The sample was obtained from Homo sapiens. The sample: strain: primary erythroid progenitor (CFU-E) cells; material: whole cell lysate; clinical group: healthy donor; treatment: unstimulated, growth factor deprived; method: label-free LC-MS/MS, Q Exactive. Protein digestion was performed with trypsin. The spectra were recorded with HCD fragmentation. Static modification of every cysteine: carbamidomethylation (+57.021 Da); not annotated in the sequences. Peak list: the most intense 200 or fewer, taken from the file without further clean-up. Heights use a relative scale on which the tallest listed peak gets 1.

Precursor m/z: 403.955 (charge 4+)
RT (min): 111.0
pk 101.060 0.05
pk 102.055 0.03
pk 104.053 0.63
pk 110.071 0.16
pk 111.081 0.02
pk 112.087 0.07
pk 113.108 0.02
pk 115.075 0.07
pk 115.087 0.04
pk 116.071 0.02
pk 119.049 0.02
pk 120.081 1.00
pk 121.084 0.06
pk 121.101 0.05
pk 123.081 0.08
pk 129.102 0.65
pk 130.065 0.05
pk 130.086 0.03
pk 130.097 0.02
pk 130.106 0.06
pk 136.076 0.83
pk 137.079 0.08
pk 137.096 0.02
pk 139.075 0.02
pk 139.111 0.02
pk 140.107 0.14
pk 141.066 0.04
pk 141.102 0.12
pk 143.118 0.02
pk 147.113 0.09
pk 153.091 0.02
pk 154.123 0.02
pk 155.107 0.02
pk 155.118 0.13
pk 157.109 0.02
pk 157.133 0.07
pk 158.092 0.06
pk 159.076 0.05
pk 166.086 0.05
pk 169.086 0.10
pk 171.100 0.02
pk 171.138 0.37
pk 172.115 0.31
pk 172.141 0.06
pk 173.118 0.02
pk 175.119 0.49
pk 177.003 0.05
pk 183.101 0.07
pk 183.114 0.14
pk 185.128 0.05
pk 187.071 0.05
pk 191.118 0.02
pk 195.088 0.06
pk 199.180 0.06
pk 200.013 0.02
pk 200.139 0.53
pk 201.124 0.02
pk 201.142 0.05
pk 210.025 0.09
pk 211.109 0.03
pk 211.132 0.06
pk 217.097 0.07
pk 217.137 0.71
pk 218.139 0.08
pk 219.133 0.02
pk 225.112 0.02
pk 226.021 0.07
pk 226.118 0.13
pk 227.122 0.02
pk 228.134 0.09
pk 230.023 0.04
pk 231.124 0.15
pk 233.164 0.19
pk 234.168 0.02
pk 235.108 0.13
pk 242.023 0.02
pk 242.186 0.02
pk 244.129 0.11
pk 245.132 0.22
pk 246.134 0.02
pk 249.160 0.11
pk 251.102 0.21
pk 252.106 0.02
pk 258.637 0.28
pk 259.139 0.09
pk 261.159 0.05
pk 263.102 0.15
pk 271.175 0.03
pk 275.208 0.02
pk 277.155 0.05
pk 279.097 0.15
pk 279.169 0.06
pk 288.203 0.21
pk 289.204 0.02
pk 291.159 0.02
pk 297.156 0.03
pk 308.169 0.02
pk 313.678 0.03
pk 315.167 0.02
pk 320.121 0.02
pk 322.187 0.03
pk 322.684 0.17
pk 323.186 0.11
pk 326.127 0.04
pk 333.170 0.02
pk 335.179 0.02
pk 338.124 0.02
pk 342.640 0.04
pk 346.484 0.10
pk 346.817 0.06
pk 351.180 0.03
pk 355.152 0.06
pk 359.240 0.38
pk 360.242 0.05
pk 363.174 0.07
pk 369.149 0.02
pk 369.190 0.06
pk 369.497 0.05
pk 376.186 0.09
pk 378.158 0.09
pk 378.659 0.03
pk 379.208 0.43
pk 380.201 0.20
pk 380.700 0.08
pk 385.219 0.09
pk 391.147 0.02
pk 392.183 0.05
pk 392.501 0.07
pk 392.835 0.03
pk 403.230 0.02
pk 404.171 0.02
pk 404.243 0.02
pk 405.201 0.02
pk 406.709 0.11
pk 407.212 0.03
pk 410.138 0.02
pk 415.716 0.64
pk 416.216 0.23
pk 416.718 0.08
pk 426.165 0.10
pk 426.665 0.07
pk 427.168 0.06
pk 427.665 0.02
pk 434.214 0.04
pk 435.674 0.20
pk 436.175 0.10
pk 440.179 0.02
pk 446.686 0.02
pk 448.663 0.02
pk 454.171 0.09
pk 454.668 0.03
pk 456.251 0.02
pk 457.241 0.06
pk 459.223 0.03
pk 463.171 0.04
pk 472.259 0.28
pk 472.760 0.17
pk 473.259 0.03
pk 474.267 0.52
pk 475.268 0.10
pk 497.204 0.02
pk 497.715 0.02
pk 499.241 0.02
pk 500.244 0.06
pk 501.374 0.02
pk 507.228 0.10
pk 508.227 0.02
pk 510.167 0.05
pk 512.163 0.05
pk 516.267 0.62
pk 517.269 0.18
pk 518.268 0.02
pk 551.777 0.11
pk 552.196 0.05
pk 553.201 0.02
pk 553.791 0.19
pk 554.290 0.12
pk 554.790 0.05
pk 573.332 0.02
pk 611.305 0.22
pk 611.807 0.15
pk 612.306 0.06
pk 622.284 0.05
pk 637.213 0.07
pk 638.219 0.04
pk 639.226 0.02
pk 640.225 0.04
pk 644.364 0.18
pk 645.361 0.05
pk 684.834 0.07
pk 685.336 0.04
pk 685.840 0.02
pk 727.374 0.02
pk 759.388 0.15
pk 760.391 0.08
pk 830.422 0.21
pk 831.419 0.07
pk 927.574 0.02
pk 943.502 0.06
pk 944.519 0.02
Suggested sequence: MLFDYLADKHGFR
Match probability: 99%
PTMs: none
Formula: C75H109N19O19S
Monoisotopic mass: 1611.7868 Da
Explained intensity: 58%
Protein: Eukaryotic translation initiation factor 3 subunit E (EIF3E, P60228)
Precursor neutral mass: 1611.791 Da
Stretches of unproven order: M1-L2
Fragment matches: {"175.119": "y1", "322.187": "y2", "379.208": "y3", "516.267": "y4", "258.637": "y4^2", "644.364": "y5", "322.684": "y5^2", "759.388": "y6", "380.201": "y6^2", "830.422": "y7", "415.716": "y7^2", "943.502": "y8", "472.259": "y8^2", "553.791": "y9^2", "611.305": "y10^2", "684.834": "y11^2", "245.132": "b2", "507.228": "b4", "157.109": "y1-H2O", "158.092": "y1-NH3", "499.241": "y4-NH3", "406.709": "y7-H2O^2", "217.137": "a2", "157.133": "internal LA-CO", "159.076": "internal AD-CO", "185.128": "internal LA", "187.071": "internal AD", "195.088": "internal HG", "233.164": "internal LF-CO", "235.108": "internal FD-CO", "244.129": "internal DK", "249.160": "internal YL-CO", "251.102": "internal DY-CO", "261.159": "internal LF", "263.102": "internal FD", "277.155": "internal YL", "279.097": "internal DY", "315.167": "internal ADK", "376.186": "internal LFD", "392.183": "internal DYL", "426.165": "internal FDY", "104.053": "M immonium", "110.071": "H immonium", "112.087": "R-NH3 immonium", "120.081": "F immonium", "136.076": "Y immonium", "121.084": "F immonium isotope", "137.079": "Y immonium isotope", "218.139": "a2 isotope", "234.168": "internal LF-CO isotope", "246.134": "b2 isotope", "252.106": "internal DY-CO isotope", "259.139": "y4^2 isotope", "323.186": "y5^2 isotope", "380.700": "y6^2 isotope", "407.212": "y7-H2O^2 isotope", "416.216": "y7^2 isotope", "416.718": "y7^2 2nd isotope", "427.168": "internal FDY isotope", "472.760": "y8^2 isotope", "473.259": "y8^2 2nd isotope", "508.227": "b4 isotope", "517.269": "y4 isotope", "518.268": "y4 2nd isotope", "554.290": "y9^2 isotope", "554.790": "y9^2 2nd isotope", "611.807": "y10^2 isotope", "612.306": "y10^2 2nd isotope", "685.336": "y11^2 isotope", "685.840": "y11^2 2nd isotope", "760.391": "y6 isotope", "831.419": "y7 isotope"}